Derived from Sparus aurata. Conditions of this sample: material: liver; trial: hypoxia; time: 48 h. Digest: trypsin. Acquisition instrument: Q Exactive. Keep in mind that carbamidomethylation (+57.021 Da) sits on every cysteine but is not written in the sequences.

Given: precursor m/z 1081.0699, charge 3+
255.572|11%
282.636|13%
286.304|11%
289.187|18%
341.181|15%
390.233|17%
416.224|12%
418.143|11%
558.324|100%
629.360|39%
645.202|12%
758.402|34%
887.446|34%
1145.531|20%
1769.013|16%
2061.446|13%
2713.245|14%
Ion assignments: y6 at 558.324, y7 at 629.360, y9 at 887.446, y8 at 758.402, y11 at 1145.531, y3 at 289.187, y4 at 390.233, APAT internal at 341.181
Top candidate: AKEESEEDDDDEDDEDDDEEEEAPATAAK 90%
Theoretical neutral mass: 3240.1869 Da; Precursor error: +0.3 ppm; Matched intensity: 71%; Protein's organism: Sparus aurata; Order taken from the database: A1-D18, P24-A25, A27-K29